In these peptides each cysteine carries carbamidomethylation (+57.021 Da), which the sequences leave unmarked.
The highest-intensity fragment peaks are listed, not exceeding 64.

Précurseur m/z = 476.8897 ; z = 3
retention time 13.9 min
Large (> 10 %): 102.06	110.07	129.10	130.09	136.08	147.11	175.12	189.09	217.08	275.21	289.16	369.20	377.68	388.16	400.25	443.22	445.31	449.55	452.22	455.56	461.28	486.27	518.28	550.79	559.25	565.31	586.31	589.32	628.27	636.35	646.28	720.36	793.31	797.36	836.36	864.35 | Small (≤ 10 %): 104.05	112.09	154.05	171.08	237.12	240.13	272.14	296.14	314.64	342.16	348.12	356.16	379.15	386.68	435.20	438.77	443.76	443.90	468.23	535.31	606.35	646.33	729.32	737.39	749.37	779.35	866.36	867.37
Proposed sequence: TREGDSM(+15.99)ALYNR (prob. 0.99)
Monoisotopic mass: 1427.6463 Da | Share of listed intensity explained: 50% | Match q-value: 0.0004 | Source protein: Ryanodine receptor 2 (RYR2, Q92736) | Position in protein: 2792-2803 | Protein's organism: Homo sapiens
Explained peaks: 102.06 = imm(E); 104.05 = imm(M); 112.09 = imm(R-NH3); 136.08 = imm(Y); 175.12 = y1; 272.14 = y2-NH3; 289.16 = y2; 314.64 = b6-H2O 2+; 388.16 = b7-H2O 2+; 435.20 = y3-NH3; 452.22 = y3; 455.56 = precursor-CH4SO 3+; 559.25 = b5; 565.31 = y4; 628.27 = b6-H2O; 636.35 = y5; 646.28 = b6; 729.32 = b7-CH4SO; 793.31 = b7; 836.36 = a8; 864.35 = b8

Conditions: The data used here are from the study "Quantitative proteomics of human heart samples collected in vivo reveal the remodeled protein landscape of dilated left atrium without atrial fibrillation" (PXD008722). Material from Homo sapiens was analysed. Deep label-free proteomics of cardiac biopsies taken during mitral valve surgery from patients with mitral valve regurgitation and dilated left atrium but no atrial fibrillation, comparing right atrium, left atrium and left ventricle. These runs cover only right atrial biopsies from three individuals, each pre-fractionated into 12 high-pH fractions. Experimental condition: material: right atrium biopsy; clinical group: mitral valve regurgitation; fraction: 1. Digestion: trypsin. Acquisition: HCD on Q Exactive.